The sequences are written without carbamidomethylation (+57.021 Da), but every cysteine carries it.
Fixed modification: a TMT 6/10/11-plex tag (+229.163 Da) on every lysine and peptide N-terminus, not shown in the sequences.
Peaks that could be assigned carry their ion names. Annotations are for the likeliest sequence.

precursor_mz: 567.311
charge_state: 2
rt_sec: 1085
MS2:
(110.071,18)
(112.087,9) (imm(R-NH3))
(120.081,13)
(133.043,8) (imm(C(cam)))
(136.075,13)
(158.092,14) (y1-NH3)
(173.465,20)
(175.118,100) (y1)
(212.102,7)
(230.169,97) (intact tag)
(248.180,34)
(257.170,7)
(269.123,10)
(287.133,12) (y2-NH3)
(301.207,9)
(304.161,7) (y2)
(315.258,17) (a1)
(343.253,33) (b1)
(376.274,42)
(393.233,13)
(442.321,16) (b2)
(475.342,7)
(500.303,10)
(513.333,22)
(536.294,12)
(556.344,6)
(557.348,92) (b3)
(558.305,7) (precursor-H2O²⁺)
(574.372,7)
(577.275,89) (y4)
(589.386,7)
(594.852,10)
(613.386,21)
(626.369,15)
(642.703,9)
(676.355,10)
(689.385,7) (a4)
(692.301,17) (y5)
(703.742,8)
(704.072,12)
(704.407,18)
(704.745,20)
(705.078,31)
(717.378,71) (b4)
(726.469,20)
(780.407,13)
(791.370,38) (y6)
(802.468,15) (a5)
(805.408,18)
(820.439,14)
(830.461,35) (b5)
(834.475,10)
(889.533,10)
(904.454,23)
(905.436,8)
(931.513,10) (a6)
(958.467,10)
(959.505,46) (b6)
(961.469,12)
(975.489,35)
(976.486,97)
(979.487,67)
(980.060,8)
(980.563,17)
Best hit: LVDCIER
Estimated confidence: 0.99
Mods: only the fixed ones | Share of listed intensity explained: 49% | From protein: RNA helicase (CTHT_0054430, G0SBQ7) | Location: 413-419 | Species: Chaetomium thermophilum

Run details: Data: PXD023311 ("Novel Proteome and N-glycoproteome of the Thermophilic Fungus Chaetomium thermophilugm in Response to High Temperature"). organism=Thermochaetoides thermophila. Sample details: strain: CGMCC 3.17990; material: mycelium; medium: CCM medium; time: 3 days growth; temperature: 30, 50 and 55 °C mixed in one TMT set; fraction: 10. Peptides were produced with trypsin as the protease. Fragmentation was carried out by HCD, with Q Exactive Plus as the instrument.